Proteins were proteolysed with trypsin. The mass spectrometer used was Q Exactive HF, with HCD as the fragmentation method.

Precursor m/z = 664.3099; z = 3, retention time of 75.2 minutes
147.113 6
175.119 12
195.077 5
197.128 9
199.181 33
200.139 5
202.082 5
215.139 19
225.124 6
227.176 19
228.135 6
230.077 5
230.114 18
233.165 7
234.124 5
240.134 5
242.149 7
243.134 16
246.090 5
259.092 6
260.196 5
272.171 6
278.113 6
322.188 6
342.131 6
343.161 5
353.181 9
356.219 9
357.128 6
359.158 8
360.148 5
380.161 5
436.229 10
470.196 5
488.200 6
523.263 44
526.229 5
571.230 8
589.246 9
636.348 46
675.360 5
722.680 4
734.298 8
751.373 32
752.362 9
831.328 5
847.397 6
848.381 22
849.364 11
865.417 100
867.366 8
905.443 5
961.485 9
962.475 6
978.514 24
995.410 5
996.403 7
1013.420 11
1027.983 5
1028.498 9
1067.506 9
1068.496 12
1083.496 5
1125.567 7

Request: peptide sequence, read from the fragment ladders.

Neutral mass 1989.908 Da (precursor m/z 664.3099, 3+).

y ions: C-terminus first, starting mass water plus a proton (19.018):
y1 175.119: +156.101 = R
y2 322.188: +147.069 = F
y3 436.229: +114.041 = N
y4 523.263: +87.034 = S
y5 636.348: +113.085 = L/I
y6 751.373: +115.025 = D
y7 865.417: +114.044 = N
y9 1125.567: +260.150 = a mass that would fit F + L/I
Intact peptide (MH+) less the final y ion: 865.35 = a gap, not read here

b ions in order from the N-terminus, measured from a proton (1.007):
b2 230.114: +229.107 = a mass that would fit Q + T
b3 359.158: +129.044 = E
b4 488.200: +129.042 = E
b5 589.246: +101.046 = T
b ion 1013.420: +424.174 = a gap, not read here

The complement of y 1125.567 lies 277.11 from b 589.246: a mass that would fit N + Y
The complement of y 1125.567 lies 147.06 from b 1013.420: F
The complement of y 865.417 lies 113.09 from b 1013.420: L/I

Putting the steps together: <gap 229.107>EET<gap 277.11>FLNDLSNFR. This is not a full sequence. L = Leu or Ile.

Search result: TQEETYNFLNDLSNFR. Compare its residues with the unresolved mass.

TQ weighs 229.106, for the gap of 229.107.
YN weighs 277.106, for the gap of 277.11.
The whole peptide comes to 1989.907 Da, against 1989.908 measured.

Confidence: 99%
What each peak is: 175.119 -> y1 | 200.139 -> internal-LN-CO | 202.082 -> internal-SN | 228.135 -> internal-LN | 230.077 -> internal-ND | 230.114 -> b2 | 259.092 -> internal-EE | 278.113 -> internal-YN | 322.188 -> y2 | 342.131 -> b3-NH3 | 343.161 -> internal-LND | 359.158 -> b3 | 436.229 -> y3 | 488.200 -> b4 | 523.263 -> y4 | 526.229 -> internal-TYNF | 589.246 -> b5 | 636.348 -> y5 | 734.298 -> b6-H2O | 751.373 -> y6 | 752.362 -> y12^2 | 865.417 -> y7 | 995.410 -> b8-H2O | 996.403 -> b8-NH3 | 1013.420 -> b8 | 1125.567 -> y9